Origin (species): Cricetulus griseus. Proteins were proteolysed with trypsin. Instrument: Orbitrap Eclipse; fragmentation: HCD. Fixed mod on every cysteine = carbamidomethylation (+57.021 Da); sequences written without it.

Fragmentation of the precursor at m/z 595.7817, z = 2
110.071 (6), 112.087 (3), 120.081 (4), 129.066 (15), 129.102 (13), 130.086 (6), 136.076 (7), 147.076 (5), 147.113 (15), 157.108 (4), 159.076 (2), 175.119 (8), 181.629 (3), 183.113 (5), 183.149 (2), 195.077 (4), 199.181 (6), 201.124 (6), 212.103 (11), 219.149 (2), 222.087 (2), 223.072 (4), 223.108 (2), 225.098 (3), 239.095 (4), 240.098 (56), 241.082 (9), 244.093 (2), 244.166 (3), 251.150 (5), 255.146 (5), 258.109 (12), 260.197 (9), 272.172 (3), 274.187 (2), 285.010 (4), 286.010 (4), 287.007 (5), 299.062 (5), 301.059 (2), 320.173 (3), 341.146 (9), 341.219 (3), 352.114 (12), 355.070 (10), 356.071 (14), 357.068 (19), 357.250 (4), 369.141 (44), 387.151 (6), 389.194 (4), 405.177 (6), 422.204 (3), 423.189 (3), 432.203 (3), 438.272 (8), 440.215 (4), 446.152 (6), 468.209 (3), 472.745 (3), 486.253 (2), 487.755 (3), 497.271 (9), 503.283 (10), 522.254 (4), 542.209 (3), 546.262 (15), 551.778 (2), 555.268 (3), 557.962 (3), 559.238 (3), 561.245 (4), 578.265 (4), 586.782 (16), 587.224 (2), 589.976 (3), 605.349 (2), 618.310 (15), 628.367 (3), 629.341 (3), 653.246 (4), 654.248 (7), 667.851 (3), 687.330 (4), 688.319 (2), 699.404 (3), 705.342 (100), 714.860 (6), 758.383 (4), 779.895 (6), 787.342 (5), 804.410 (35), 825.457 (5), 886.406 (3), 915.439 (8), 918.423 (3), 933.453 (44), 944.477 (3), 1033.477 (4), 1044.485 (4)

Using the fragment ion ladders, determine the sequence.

The neutral mass calculated from the precursor m/z 595.7817 and charge 2+ is 1189.549 Da.

y ladder, starting at 19.018 for water plus a proton, read from the C-terminus:
y1 147.113: +128.095 = K
y2 260.197: +113.084 = L/I
y4 503.283: +243.086 = tentatively D + Q, or E + N, or G + W, order unknown
y5 618.310: +115.027 = D
y6 705.342: +87.032 = S
y7 804.410: +99.068 = V
y8 933.453: +129.043 = E
Final y -> MH+: 257.10 = tentatively A + W, or C(+57.02) + P, or E + Q, order unknown

The b ions, taken from the N-terminus, build up from a proton (1.007):
b2 258.109: +257.102 = tentatively A + W, or C(+57.02) + P, or E + Q, order unknown
b3 387.151: +129.042 = E

From these steps alone: [257.102]EVSD[243.086]LK. L = Leu or Ile.

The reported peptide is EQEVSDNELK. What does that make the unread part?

EQ weighs 257.101, for the gap of 257.102.
NE weighs 243.086, for the gap of 243.086.
Its calculated mass is 1189.546 Da, and the precursor gives 1189.549.

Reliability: almost certain
Peak identities: y1-18 = 129.102, y1-17 = 130.086, y1 = 147.113, b2-18 = 240.098, b2-17 = 241.082, internal-NE = 244.093, b2 = 258.109, y2 = 260.197, b3-18 = 369.141, b3 = 387.151, internal-SDNE = 446.152, b4-18 = 468.209, y4-17 = 486.253, y4 = 503.283, y9-18^2 = 522.254, y5 = 618.310, y6-18 = 687.330, y6-17 = 688.319, y6 = 705.342, y7 = 804.410, y8-18 = 915.439, y8 = 933.453, y9-17 = 1044.485